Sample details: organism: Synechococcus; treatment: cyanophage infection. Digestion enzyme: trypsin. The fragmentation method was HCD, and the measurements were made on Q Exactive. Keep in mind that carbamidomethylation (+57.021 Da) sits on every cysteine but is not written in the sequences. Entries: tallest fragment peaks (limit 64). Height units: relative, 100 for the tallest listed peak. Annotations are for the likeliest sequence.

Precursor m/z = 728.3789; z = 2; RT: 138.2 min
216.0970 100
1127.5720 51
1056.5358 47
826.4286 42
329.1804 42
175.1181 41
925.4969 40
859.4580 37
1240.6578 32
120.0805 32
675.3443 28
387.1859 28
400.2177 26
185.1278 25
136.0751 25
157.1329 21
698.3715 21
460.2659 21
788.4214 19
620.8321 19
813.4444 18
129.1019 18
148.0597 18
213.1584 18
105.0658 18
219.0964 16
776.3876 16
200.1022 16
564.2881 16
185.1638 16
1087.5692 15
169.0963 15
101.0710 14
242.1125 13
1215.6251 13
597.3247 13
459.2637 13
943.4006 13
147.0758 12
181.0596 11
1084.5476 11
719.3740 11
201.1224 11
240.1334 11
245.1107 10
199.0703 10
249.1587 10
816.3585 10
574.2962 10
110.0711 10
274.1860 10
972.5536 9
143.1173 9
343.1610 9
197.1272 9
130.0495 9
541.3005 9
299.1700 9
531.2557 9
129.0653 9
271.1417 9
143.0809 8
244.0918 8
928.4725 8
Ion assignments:
y1	175.12
y2	274.19
y3	460.27
y4	597.32
y5	698.37
y6	826.43
y7	925.50
y8	1056.54
y9	1127.57
y9(2+)	564.29
y10	1240.66
y10(2+)	620.83
b2	216.10
b3	329.18
b4	400.22
b5	531.26
b2-NH3	199.07
precursor-H2O(2+)	719.37
internal LA-CO	157.13
internal LA	185.13
imm(Q)	101.07
imm(H)	110.07
Candidates:
  SQLAMVQTHWVR	99%
PTMs: none; Elemental formula: C64H102N20O17S; Calculated mass: 1454.7453 Da; Bonds covered: 10 of 11; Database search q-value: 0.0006; Observed mass: 1454.743 Da; Residues the ladder does not order: S1-Q2